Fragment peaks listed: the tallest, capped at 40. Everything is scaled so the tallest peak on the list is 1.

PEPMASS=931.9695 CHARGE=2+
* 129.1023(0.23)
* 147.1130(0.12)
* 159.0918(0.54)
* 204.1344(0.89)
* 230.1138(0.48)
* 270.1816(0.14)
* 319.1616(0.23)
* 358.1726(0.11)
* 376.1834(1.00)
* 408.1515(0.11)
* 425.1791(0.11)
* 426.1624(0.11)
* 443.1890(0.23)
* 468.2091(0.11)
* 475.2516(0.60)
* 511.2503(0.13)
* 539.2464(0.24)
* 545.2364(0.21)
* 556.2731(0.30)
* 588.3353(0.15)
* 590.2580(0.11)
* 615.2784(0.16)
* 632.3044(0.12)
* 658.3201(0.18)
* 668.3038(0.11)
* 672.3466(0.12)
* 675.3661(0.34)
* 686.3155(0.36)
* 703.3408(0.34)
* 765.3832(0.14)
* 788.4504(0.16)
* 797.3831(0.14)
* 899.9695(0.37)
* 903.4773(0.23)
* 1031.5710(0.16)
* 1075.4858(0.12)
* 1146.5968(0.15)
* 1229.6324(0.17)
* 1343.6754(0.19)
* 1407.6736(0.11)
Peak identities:
| m/z | ion |
|---|---|
| 147.1130 | y1 +K |
| 204.1344 | y2 +G |
| 319.1616 | y3 +D |
| 376.1834 | y4 +G |
| 475.2516 | y5 +V |
| 588.3353 | y6 +I |
| 675.3661 | y7 +S |
| 788.4504 | y8 +I |
| 903.4773 | y9 +D |
| 1031.5710 | y10 +K |
| 1146.5968 | y11 +D |
| 1407.6736 | y13 +NM(ox) |
| 797.3831 | y14++ +W |
| 270.1816 | b3 +VGI |
| 1075.4858 | b9 |
| 358.1726 | y4-H2O |
| 1229.6324 | y12-CH4SO |
| 1343.6754 | y13-CH4SO |
| 765.3832 | y14-CH4SO++ |
| 129.1023 | a2 |
| 899.9695 | parent-CH4SO++ |
| 159.0918 | immonium W |
What it could be:
* VGIWNM(ox)DKDISIVGDGK	99%
Modifications: oxidation on M6; Elemental formula: C81H131N21O27S; Calculated monoisotopic mass: 1861.9244 Da; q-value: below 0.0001; Precursor neutral mass: 1861.924 Da

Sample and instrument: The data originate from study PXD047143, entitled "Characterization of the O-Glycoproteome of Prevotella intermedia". Sample: Prevotella intermedia ATCC 25611 = DSM 20706. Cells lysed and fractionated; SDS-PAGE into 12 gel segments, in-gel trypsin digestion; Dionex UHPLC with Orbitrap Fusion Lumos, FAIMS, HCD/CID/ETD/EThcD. Conditions of this sample: strain: ATCC 25611. The digestion used trypsin. The instrument used was Orbitrap Fusion Lumos.